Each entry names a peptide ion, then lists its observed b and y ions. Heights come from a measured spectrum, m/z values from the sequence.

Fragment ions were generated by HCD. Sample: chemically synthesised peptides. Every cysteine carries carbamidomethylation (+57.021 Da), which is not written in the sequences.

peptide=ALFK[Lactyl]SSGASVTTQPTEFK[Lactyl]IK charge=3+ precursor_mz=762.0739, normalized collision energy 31
1363.747[2] (y11)
1264.678[3] (y10)
1163.631[19] (y9)
1121.584[6] (b11)
1062.583[20] (y8)
1050.547[1] (y18^2+)
1020.536[2] (b10)
934.524[245] (y7)
921.468[16] (b9)
837.472[51] (y6)
834.436[29] (b8)
833.438[3] (y15^2+)
763.398[51] (b7)
761.412[999] (y13^2+)
736.424[14] (y5)
706.377[10] (b6)
675.849[4] (b13^2+)
619.345[7] (b5)
607.381[28] (y4)
561.295[1] (b11^2+)
532.313[16] (b4)
531.795[9] (y8^2+)
467.766[62] (y7^2+)
460.313[50] (y3)
417.721[3] (b8^2+)
332.197[20] (b3)
260.197[28] (y2)
185.128[64] (b2)
147.113[66] (y1)

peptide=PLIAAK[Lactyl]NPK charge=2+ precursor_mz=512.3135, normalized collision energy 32
926.567[47] (y8)
813.483[241] (y7)
780.461[15] (b7)
700.399[209] (y6)
629.362[129] (y5)
558.325[41] (y4)
466.302[2] (b5)
395.265[26] (b4)
358.208[40] (y3)
350.703[10] (y6^2+)
324.228[72] (b3)
244.166[123] (y2)
211.144[388] (b2)
147.113[999] (y1)

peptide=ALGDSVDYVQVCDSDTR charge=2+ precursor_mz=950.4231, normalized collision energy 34
1725.727[88] (b16)
1147.563[999] (b11)
920.436[114] (b9)
821.368[33] (b8)
543.277[278] (b6)
444.209[100] (b5)
357.177[47] (b4)
242.150[31] (b3)
185.128[173] (b2)
175.119[113] (y1)

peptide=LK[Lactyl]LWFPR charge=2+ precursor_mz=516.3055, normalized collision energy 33
918.520[223] (y6)
718.404[999] (y5)
613.371[16] (b4)
605.319[406] (y4)
459.763[14] (y6^2+)
427.292[53] (b3)
419.240[139] (y3)
314.207[320] (b2)
272.172[151] (y2)
175.119[75] (y1)

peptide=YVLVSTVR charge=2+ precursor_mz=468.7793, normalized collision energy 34
773.488[114] (y7)
674.420[999] (y6)
561.336[323] (y5)
462.267[330] (y4)
376.223[35] (b3)
375.235[47] (y3)
263.139[269] (b2)
175.119[414] (y1)